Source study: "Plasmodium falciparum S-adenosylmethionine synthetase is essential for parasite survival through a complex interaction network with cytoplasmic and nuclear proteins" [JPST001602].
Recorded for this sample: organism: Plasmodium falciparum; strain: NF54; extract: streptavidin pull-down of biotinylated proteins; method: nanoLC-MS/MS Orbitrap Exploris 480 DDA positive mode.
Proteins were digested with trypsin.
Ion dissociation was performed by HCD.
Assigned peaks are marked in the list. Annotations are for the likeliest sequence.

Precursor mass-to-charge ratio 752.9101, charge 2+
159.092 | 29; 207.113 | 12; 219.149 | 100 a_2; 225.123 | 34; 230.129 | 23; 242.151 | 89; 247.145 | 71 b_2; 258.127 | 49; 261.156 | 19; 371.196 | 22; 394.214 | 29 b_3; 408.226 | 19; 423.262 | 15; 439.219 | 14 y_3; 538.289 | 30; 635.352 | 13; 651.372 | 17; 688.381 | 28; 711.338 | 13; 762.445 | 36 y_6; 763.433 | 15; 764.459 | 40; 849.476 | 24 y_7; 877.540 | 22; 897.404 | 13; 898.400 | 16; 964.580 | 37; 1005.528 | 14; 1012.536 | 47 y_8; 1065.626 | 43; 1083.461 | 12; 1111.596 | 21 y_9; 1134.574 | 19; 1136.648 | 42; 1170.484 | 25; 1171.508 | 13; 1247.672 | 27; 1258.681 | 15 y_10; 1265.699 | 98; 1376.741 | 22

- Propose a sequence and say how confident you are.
  VFFVYSPLLYEK [0.99]

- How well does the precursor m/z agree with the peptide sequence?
  Taking 752.9080 as the calculated m/z, the error equals +2.9 ppm.